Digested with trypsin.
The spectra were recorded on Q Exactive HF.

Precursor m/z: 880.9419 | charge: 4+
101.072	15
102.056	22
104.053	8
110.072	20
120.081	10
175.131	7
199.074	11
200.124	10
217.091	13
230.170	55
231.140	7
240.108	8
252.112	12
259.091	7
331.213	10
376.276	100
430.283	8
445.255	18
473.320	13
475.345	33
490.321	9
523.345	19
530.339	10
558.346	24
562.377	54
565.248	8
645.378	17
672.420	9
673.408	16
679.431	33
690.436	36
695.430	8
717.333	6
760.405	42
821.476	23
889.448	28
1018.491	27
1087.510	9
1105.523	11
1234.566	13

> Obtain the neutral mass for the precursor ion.
Computed: 3519.738 Da. Method: (m/z − 1.00728) × 4.

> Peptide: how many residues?
Its length is 27 residues.

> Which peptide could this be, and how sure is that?
(tmt)-TNISDEESEQATEM(ox)LVHNAQNLMQSVK(tmt)
Est. probability: 98%

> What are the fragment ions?
376.276 [y(1)]; 475.345 [y(2)]; 562.377 [y(3)]; 690.436 [y(4)]; 821.476 [y(5)]; 558.346 [b(3)]; 645.378 [b(4)]; 760.405 [b(5)]; 889.448 [b(6)]; 1018.491 [b(7)]; 1105.523 [b(8)]; 1234.566 [b(9)]; 672.420 [y(4)-H2O]; 673.408 [y(4)-NH3]; 1087.510 [b(8)-H2O]; 252.112 [internal HN]; 259.091 [internal EE]; 101.072 [imm. Q]; 102.056 [imm. E]; 104.053 [imm. M]; 110.072 [imm. H]; 230.170 [intact tag]

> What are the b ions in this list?
b3, b4, b5, b6, b7, b8 and b9.

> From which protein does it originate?
Vinculin (Vcl, Q64727), residues 1009 to 1035.

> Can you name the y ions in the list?
y1, y2, y3, y4 and y5.

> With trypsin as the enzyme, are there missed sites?
None.